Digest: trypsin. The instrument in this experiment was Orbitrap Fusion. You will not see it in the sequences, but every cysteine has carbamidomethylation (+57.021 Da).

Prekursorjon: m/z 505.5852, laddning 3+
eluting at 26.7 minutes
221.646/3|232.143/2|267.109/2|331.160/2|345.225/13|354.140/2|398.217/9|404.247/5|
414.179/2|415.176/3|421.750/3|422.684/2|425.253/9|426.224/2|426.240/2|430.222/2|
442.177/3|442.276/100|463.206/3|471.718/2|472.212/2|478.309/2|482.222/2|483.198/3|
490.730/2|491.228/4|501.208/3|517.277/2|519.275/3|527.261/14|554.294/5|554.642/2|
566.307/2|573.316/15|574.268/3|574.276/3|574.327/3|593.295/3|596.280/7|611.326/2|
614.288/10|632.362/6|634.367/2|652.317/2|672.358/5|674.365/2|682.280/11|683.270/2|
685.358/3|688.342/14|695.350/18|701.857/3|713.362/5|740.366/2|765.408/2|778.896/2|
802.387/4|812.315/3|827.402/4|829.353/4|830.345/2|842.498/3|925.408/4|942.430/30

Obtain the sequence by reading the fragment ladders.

The precursor ion at m/z 505.5852 carries charge 3+, so its neutral mass is 1513.734 Da.

The y series goes from the C-terminus, and its starting value is water plus a proton (19.018):
y2 232.143: +213.125 = tentatively G + R, or N + V, order unknown
y3 345.225: +113.082 = L/I
y4 442.276: +97.051 = P
y5 573.316: +131.040 = M
y6 688.342: +115.026 = D
y7 802.387: +114.045 = N
Last y -> MH+ (whole peptide): 712.35 = residues left unassigned

Stepping through the b ions from the N-terminus, beginning from a proton (1.007):
b 398.217: +397.210 = residues left unassigned
b 527.261: +129.044 = E
b 614.288: +87.027 = S
b 713.362: +99.074 = V
b 827.402: +114.040 = N
b 942.430: +115.028 = D

The steps fix {397.210}ESVNDMPL{213.125}, where a mass stands for residues that they leave open. Any L could be I.

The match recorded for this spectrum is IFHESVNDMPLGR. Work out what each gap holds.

- IFH: calculated 397.211, observed 397.210
- GR: calculated 213.123, observed 213.125
Calculated mass 1513.735 Da; observed 1513.734 Da.

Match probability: 99%
Fragment annotation: 221.646 -> y4++ | 232.143 -> y2 | 267.109 -> HE internal | 345.225 -> y3 | 354.140 -> HES internal | 398.217 -> b3 | 414.179 -> FHE internal | 425.253 -> y4-NH3 | 442.276 -> y4 | 463.206 -> b8-NH3++ | 471.718 -> b8++ | 501.208 -> FHES internal | 527.261 -> b4 | 573.316 -> y5 | 596.280 -> b5-H2O | 614.288 -> b5 | 688.342 -> y6 | 695.350 -> b6-H2O | 713.362 -> b6 | 802.387 -> y7 | 827.402 -> b7 | 925.408 -> b8-NH3 | 942.430 -> b8